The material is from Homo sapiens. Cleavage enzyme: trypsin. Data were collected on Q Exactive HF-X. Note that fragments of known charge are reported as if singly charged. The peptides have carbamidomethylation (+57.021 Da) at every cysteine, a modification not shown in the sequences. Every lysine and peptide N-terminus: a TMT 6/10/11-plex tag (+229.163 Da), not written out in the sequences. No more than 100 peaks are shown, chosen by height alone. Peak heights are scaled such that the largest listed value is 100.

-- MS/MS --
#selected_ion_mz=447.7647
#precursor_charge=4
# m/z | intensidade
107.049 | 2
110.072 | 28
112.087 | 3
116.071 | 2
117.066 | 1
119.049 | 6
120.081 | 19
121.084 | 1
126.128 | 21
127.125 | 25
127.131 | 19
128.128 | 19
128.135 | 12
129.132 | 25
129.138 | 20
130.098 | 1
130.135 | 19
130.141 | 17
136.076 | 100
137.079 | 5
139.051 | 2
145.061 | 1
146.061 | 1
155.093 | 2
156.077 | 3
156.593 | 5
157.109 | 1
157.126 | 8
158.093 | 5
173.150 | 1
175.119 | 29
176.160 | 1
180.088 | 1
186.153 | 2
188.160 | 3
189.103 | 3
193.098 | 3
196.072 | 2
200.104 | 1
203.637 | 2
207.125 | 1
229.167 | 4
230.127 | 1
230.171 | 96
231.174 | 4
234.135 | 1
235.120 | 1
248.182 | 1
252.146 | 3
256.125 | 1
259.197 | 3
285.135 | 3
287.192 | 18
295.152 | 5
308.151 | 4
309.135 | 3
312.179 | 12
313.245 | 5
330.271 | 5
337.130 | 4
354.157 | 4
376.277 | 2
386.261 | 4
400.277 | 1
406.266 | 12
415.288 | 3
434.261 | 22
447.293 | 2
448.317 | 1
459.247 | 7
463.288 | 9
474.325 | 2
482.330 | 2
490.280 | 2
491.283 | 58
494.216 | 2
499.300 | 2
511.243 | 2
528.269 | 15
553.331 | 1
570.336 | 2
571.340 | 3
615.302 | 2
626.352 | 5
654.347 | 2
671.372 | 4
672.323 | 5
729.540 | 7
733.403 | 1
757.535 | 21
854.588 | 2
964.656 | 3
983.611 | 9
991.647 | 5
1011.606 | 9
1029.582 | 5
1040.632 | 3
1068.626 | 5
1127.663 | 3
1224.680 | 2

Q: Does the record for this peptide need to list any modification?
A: Yes, namely oxidation on M10.

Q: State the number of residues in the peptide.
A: Peptide length = 11 residues.

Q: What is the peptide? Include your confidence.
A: GLKPHYAQLM[Oxidation]R
Conf.: 99%

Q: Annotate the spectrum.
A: {"110.072": "immonium H", "112.087": "immonium R-NH3", "126.128": "tag reporter", "127.125": "tag reporter", "127.131": "tag reporter", "128.128": "tag reporter", "128.135": "tag reporter", "129.132": "tag reporter", "129.138": "tag reporter", "130.135": "tag reporter", "130.141": "tag reporter", "136.076": "immonium Y", "137.079": "immonium Y iso1", "157.109": "y1-H2O", "158.093": "y1-NH3", "175.119": "y1", "230.171": "tag ion", "231.174": "tag ion iso1", "259.197": "a1", "287.192": "b1", "400.277": "b2", "499.300": "y4-CH4SO", "570.336": "y5-CH4SO", "729.540": "a3", "733.403": "y6-CH4SO", "757.535": "b3", "854.588": "b4", "991.647": "b5"}

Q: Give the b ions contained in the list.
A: b1, b2, b3, b4 and b5.